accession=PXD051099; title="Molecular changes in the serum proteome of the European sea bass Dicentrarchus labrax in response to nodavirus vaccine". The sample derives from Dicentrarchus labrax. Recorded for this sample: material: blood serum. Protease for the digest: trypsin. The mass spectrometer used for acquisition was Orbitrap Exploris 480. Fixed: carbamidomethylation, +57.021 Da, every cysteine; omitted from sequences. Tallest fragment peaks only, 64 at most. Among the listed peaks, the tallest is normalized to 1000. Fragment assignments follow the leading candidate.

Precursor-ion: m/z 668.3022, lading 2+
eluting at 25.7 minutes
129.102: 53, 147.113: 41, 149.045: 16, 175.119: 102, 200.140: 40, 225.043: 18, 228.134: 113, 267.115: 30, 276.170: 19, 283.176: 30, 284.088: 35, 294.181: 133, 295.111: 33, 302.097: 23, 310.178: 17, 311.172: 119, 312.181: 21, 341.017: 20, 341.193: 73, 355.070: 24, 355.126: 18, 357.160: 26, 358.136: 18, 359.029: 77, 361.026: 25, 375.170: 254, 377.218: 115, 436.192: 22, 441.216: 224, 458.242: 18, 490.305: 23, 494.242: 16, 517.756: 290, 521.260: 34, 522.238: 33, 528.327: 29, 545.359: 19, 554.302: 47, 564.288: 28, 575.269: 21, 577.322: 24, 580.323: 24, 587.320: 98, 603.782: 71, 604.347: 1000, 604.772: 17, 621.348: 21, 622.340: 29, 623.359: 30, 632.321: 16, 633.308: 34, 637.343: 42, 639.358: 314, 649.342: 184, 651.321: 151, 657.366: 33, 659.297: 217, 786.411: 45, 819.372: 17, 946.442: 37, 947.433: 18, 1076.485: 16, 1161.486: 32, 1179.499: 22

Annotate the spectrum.
  175.119 y1 +R
  517.756 y8++
  575.269 y9++ +D
  603.782 y10++ +G
  302.097 b3 +EGD
  1161.486 b10
  528.327 y4-NH3
  657.366 y5-NH3
  786.411 y6-NH3
  946.442 y7-NH3
  284.088 b3-H2O
  355.126 b4-H2O
  659.297 p-H2O++

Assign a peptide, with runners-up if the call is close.
EGDACEETLRR (99%)